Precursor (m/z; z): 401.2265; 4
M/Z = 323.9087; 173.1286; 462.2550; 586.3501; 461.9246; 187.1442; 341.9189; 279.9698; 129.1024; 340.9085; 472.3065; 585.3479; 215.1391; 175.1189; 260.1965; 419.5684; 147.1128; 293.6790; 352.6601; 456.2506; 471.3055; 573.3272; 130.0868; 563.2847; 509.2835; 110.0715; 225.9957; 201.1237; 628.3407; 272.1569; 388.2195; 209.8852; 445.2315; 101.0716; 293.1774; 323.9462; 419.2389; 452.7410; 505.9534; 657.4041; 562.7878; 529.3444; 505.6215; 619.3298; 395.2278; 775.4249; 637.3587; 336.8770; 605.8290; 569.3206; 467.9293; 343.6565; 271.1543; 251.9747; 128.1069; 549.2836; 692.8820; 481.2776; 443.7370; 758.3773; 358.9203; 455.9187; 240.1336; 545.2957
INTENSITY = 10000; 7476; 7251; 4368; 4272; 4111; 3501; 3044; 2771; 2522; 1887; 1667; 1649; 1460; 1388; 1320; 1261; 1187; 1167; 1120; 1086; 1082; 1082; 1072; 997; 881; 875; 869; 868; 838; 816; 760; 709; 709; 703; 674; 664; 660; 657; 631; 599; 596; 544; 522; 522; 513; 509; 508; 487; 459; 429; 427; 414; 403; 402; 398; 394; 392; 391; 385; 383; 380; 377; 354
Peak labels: 147.1128 = y1 +K, 260.1965 = y2 +L, 775.4249 = y6, 388.2195 = y6++, 452.7410 = y7++ +E, 509.2835 = y8++ +L, 573.3272 = y9++ +K, 637.3587 = y10++ +Q, 467.9293 = y11+++ +Q, 505.6215 = y12+++ +L, 201.1237 = b2 +SL, 129.1024 = y1-H2O, 130.0868 = y1-NH3, 443.7370 = y7-H2O++, 692.8820 = y11-NH3++, 456.2506 = b8-NH3++, 173.1286 = a2, 101.0716 = Q immonium, 505.9534 = y12+++ isotope
Ranking:
1. SLQQKLETERELK (99%)
Molecular formula: C68H120N20O24
Precursor mass error: -1.0 ppm
Share of listed intensity explained: 26%
Bonds covered: 9 of 12

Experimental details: The sample was sourced from Homo sapiens. Sample details: material: cultured breast cancer cells. Digestion protease: trypsin. Fragmentation was carried out by HCD.